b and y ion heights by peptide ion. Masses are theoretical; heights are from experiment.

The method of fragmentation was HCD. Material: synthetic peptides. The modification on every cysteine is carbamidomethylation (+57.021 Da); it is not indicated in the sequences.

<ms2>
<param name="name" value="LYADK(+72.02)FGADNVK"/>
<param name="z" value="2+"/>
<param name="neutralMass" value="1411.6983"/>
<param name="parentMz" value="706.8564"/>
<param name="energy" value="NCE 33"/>
<mz>147.113 246.181 277.155 348.192 360.224 463.219 475.251 527.248 546.288 584.269 603.310 663.335 750.378 950.494 1065.521 1136.558 1299.622</mz>
<ab>53 10 84 30 36 16 25 12 16 5 90 4 93 42 59 100 10</ab>
<assignment>"y1" "y2" "b2" "b3" "y3" "b4" "y4" "b9²⁺" "y5" "b10²⁺" "y6" "b5" "y7" "y8" "y9" "y10" "y11"</assignment>
</ms2>

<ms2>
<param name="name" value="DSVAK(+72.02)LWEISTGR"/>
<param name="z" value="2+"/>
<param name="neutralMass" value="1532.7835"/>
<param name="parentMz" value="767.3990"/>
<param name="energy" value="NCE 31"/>
<mz>175.119 203.066 232.140 302.135 333.188 373.172 420.220 533.304 573.288 581.317 662.347 686.372 848.426 872.451 961.510 1001.494 1114.578 1161.626 1232.663 1331.732</mz>
<ab>22 16 11 20 12 10 37 36 17 2 35 3 100 3 95 4 1 16 27 2</ab>
<assignment>"y1" "b2" "y2" "b3" "y3" "b4" "y4" "y5" "b5" "y9²⁺" "y6" "b6" "y7" "b7" "y8" "b8" "b9" "y9" "y10" "y11"</assignment>
</ms2>

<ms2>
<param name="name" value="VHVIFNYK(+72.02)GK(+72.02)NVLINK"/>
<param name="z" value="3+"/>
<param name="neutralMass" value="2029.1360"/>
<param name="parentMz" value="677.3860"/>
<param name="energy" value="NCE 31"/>
<mz>119.071 131.081 147.113 225.147 237.135 244.166 261.156 336.203 374.240 437.235 449.287 487.324 579.348 586.392 596.355 700.435 710.398 772.417 791.435 828.959 873.462 885.501 900.551 957.573 1073.578 1130.599 1157.689 1330.715</mz>
<ab>1 32 87 2 40 14 100 62 30 3 14 18 16 7 51 18 27 1 2 3 33 4 3 38 9 2 7 2</ab>
<assignment>"b2²⁺" "y2²⁺" "y1" "b4²⁺" "b2" "y4²⁺" "y2" "b3" "y3" "b7²⁺" "b4" "y4" "y9²⁺" "y5" "b5" "y6" "b6" "b12²⁺" "y12²⁺" "b13²⁺" "b7" "b14²⁺" "y7" "y8" "b8" "b9" "y9" "b10"</assignment>
</ms2>

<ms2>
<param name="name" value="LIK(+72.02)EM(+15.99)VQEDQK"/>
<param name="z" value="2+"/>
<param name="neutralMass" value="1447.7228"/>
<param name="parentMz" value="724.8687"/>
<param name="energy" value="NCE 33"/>
<mz>147.113 227.175 275.171 390.198 427.292 519.241 556.334 611.785 647.299 668.327 703.370 746.368 893.403 1022.446 1222.562</mz>
<ab>100 27 33 30 34 30 6 32 40 10 12 33 56 67 76</ab>
<assignment>"y1" "b2" "y2" "y3" "b3" "y4" "b4" "y9²⁺" "y5" "y10²⁺" "b5" "y6" "y7" "y8" "y9"</assignment>
</ms2>

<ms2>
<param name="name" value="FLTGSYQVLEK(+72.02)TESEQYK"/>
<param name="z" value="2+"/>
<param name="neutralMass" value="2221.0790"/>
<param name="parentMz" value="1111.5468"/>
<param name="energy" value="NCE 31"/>
<mz>147.113 261.160 310.176 362.207 438.235 506.261 567.277 654.309 663.825 669.324 713.359 783.352 797.383 828.412 884.400 896.451 930.947 981.471 1009.535 1038.013 1084.516 1138.578 1213.558 1326.642 1338.694 1425.711 1553.769 1716.833</mz>
<ab>26 35 21 8 11 3 7 38 9 8 14 34 29 2 50 25 8 6 4 3 32 3 51 100 18 53 11 7</ab>
<assignment>"y1" "b2" "y2" "b3" "y3" "b5" "y4" "y5" "y10²⁺" "b6" "y11²⁺" "y6" "b7" "b14²⁺" "y7" "b8" "y15²⁺" "y16²⁺" "b9" "y17²⁺" "y8" "b10" "y9" "y10" "b11" "y11" "y12" "y13"</assignment>
</ms2>

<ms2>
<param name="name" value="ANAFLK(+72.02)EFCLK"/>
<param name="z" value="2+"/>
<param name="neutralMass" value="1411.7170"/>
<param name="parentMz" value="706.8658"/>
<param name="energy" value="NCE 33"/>
<mz>147.113 186.087 257.124 260.197 448.731</mz>
<ab>100 96 66 20 20</ab>
<assignment>"y1" "b2" "b3" "y2" "y6²⁺"</assignment>
</ms2>

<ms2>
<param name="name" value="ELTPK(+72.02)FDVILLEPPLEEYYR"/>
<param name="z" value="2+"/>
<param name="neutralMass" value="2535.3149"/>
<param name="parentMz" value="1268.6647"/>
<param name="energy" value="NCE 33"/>
<mz>175.119 243.134 501.246 630.288 969.468 1066.520 1195.563 1308.647 1421.731 1534.815 1633.884 1748.911 1895.979</mz>
<ab>6 4 6 5 4 100 23 23 23 14 5 6 5</ab>
<assignment>"y1" "b2" "y3" "y4" "y7" "y8" "y9" "y10" "y11" "y12" "y13" "y14" "y15"</assignment>
</ms2>

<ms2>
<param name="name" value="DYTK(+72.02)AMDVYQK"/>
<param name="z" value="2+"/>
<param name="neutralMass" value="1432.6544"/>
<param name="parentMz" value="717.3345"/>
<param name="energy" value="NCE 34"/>
<mz>147.113 275.171 279.098 380.145 438.235 527.766 537.303 578.289 580.252 651.298 652.330 783.371 854.408 1054.524 1155.571</mz>
<ab>25 25 35 9 51 4 28 4 6 5 23 44 100 33 25</ab>
<assignment>"y1" "y2" "b2" "b3" "y3" "y8²⁺" "y4" "y9²⁺" "b9²⁺" "b5" "y5" "y6" "y7" "y8" "y9"</assignment>
</ms2>